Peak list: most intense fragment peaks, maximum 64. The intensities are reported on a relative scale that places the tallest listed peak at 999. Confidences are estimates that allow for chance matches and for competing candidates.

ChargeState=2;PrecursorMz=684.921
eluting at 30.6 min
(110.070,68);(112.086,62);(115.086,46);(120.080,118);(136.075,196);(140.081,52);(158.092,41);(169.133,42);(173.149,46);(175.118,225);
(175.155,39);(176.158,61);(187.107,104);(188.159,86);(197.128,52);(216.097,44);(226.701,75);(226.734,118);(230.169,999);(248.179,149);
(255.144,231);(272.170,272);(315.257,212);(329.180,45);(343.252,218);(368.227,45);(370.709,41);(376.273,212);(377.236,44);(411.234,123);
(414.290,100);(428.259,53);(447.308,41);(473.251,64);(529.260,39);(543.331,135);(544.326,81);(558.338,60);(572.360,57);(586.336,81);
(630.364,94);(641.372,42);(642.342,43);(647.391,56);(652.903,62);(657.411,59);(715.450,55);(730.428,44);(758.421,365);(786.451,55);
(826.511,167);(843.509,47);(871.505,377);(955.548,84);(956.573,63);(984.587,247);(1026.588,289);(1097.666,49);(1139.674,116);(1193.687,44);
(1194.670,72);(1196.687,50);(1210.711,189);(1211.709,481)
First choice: [+229.1629]-IAESQLLIPR
Confidence: 0.99
Monoisotopic mass: 1367.8339 Da
Explained intensity: 56%
Bond coverage: 9 of 9
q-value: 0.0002
Marked peaks: 230.17 is tag ion; 871.51 is b6; 758.42 is b5; 1026.59 is y9; 272.17 is y2; 984.59 is b7; 255.14 is y2-NH3; 175.12 is y1; 343.25 is b1; 315.26 is a1; 826.51 is y7; 543.33 is b3; 414.29 is b2; 630.36 is b4; 955.55 is y8; 544.33 is b3 M+1; 112.09 is immonium R-NH3; 1097.67 is b8; 843.51 is a6; 368.23 is y3-NH3; 329.18 is int SQL; 730.43 is a5; 158.09 is y1-NH3

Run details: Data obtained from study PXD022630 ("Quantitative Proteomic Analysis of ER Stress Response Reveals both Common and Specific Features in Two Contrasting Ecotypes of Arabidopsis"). The biological source of the sample is Arabidopsis thaliana. Recorded for this sample: material: whole seedlings. Protease for the digest: trypsin. MS2 spectra: HCD, acquired on Q Exactive.